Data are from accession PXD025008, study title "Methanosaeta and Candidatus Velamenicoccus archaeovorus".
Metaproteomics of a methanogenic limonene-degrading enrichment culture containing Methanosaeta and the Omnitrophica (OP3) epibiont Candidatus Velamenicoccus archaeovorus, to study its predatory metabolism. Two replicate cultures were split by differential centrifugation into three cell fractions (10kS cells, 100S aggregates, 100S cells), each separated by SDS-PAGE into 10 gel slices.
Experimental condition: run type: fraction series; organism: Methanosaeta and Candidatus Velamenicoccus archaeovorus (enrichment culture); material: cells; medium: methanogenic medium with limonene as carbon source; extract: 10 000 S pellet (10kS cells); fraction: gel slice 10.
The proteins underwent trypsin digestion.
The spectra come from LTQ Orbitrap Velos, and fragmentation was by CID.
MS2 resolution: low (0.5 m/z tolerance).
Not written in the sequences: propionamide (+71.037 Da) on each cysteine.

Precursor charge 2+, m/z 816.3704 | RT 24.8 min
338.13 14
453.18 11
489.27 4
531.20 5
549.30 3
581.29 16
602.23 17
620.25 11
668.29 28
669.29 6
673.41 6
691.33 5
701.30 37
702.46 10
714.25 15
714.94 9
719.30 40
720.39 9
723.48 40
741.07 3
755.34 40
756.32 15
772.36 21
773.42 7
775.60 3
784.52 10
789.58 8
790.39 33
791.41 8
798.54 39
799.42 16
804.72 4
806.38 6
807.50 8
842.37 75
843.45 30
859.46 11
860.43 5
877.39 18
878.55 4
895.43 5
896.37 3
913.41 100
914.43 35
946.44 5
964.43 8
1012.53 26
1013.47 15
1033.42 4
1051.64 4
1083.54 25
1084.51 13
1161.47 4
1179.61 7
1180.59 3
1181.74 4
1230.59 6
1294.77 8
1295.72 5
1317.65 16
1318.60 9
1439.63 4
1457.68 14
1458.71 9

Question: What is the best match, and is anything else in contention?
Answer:
#1 SVQSM(ox)AVASSSQDYR, probability 0.99

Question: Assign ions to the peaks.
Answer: {"338.13": "y2", "453.18": "y3", "531.20": "b5-H2O", "549.30": "b5", "581.29": "y4", "602.23": "b6-H2O", "620.25": "b6", "668.29": "y5", "669.29": "y5 M+1", "691.33": "a7", "701.30": "b7-H2O", "702.46": "b7-H2O M+1", "719.30": "b7", "720.39": "b7 M+1", "723.48": "y13²⁺", "755.34": "y6", "756.32": "y6 M+1", "772.36": "b8-H2O", "790.39": "b8", "791.41": "b8 M+1", "807.50": "precursor-H2O²⁺", "842.37": "y7", "843.45": "y7 M+1", "859.46": "b9-H2O", "877.39": "b9", "878.55": "b9 M+1", "895.43": "y8-H2O", "913.41": "y8", "914.43": "y8 M+1", "946.44": "b10-H2O", "964.43": "b10", "1012.53": "y9", "1013.47": "y9 M+1", "1033.42": "b11-H2O", "1051.64": "b11", "1083.54": "y10", "1084.51": "y10 M+1", "1161.47": "b12-H2O", "1179.61": "b12", "1180.59": "b12 M+1", "1230.59": "y11", "1317.65": "y12", "1318.60": "y12 M+1", "1439.63": "b14-H2O", "1457.68": "b14", "1458.71": "b14 M+1"}

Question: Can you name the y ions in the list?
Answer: y2, y3, y4, y5, y6, y7, y8, y9, y10, y11, y12 and y13.

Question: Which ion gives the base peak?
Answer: That's y8 at m/z 913.41, in other words the last 8 residues (ASSSQDYR), charge 1+.

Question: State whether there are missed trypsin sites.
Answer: None.